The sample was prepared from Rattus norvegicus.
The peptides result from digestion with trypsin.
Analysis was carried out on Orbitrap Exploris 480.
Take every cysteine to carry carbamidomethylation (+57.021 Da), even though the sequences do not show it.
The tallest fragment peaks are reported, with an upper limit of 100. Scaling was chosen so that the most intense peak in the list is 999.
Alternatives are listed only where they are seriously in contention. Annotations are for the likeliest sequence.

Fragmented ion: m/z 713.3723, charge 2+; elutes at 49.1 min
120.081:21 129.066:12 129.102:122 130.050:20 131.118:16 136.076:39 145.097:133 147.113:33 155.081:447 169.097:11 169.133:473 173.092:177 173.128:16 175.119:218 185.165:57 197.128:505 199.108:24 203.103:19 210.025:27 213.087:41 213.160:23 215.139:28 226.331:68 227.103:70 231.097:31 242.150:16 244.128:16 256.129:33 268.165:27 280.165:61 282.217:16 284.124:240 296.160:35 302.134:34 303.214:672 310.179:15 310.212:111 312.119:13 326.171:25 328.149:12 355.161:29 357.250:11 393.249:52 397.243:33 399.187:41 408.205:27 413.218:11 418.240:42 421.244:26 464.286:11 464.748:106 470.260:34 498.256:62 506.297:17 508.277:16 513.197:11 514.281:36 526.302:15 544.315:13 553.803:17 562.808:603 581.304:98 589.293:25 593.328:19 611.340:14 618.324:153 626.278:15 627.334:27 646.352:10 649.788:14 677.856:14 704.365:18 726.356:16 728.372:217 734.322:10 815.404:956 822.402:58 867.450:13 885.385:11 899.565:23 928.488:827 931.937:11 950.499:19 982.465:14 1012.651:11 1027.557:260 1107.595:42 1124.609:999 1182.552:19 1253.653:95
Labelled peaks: 1124.609 (y9+), 815.404 (y6+), 928.488 (y7+), 303.214 (y2+), 562.808 (y9++), 197.128 (int. PV), 169.133 (int. PV-CO), 155.081 (b2-H2O+), 1027.557 (y8+), 284.124 (b3-H2O+), 175.119 (y1+), 728.372 (y5+), 173.092 (b2+), 618.324 (y10-H2O++), 145.097 (a2+), 310.212 (int. PVI), 464.748 (y7++), 581.304 (y4+), 1253.653 (y10+), 227.103 (int. EP), 498.256 (b5+), 185.165 (int. VI-CO), 418.240 (y3+), 399.187 (b4+), 213.087 (int. TE-H2O), 136.076 (imm. Y), 514.281 (y8++), 302.134 (b3+), 470.260 (a5+), 397.243 (int. PVIS), 231.097 (int. TE), 408.205 (y6++), 627.334 (y10++), 326.171 (int. EPV), 199.108 (int. EP-CO), 213.160 (int. VI), 120.081 (imm. F), 203.103 (int. TE-CO), 593.328 (b6-H2O+), 704.365 (p-H2O++), 553.803 (y9-H2O++), 244.128 (int. DK), 677.856 (y11++), 611.340 (b6+), 544.315 (int. PVISF), 328.149 (int. TEP), 513.197 (int. SFYD)
Candidate: ATEPVISFYDKR
Posterior probability: 99%
Theoretical neutral mass: 1424.7300 Da
Backbone bonds with an ion: 11 of 11
Precursor neutral mass: 1424.730 Da
Residues whose order the peaks leave open: none